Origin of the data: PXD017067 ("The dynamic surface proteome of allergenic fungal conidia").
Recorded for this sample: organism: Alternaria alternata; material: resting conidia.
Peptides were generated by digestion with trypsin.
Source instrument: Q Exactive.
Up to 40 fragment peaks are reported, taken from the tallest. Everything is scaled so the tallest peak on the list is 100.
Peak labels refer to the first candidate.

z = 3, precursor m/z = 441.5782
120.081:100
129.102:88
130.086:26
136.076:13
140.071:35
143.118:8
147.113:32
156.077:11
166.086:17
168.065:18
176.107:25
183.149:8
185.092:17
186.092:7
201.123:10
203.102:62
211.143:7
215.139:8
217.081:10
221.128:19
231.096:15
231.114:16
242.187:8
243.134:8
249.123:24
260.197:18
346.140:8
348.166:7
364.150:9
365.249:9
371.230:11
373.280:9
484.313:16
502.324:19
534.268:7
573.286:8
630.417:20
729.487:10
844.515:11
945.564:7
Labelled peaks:
147.11 y1 +K
260.20 y2 +L
373.28 y3 +I
502.32 y4 +E
630.42 y5 +K
729.49 y6 +V
365.25 y6²⁺
844.52 y7 +D
945.56 y8 +T
231.10 b2 +TE
129.10 y1-H2O
130.09 y1-NH3
242.19 y2-H2O
484.31 y4-H2O
203.10 a2
215.14 int(EI-CO)
217.08 int(TD)
221.13 int(FT-CO)
231.11 int(FT-H2O)
243.13 int(EI)
249.12 int(FT)
346.14 int(FTD-H2O)
364.15 int(FTD)
371.23 int(KEI)
120.08 imm. F
ID: TEFTDVKEILK (very high, 99%)
Error: -0.1 ppm; Matched intensity: 74%; Bond coverage: 9 of 10; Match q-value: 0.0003; Measured neutral mass: 1321.713 Da; Order taken from the database: T1-E2